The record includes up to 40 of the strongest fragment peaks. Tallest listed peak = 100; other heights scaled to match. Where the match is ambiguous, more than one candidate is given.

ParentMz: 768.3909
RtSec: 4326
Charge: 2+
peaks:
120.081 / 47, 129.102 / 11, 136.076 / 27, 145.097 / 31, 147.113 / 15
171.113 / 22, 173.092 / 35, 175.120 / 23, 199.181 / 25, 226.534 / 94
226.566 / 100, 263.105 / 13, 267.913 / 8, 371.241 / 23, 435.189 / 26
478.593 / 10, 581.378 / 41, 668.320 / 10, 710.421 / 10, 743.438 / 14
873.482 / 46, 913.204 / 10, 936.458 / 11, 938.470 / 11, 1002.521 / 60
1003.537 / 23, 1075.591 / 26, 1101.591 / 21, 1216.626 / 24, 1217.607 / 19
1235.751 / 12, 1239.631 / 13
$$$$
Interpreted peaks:
y1: 175.120
y3: 371.241
y5: 581.378
y6: 710.421
y7: 873.482
y8: 1002.521
y9: 1101.591
y10: 1216.626
b2: 173.092
b4: 435.189
a2: 145.097
internal FD: 263.105
imm(F): 120.081
imm(Y): 136.076
Interpretation: TAFDVEYEPIPVR (99%)
Molecular formula: C71H106N16O22
Calculated mass: 1534.7668 Da
Precursor error: +0.3 ppm
Explained intensity: 50%
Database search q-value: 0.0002

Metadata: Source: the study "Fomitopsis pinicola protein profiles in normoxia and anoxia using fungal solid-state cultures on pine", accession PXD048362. Organism: Fomitopsis pinicola. The protease here was trypsin. Recorded on Orbitrap Exploris 480.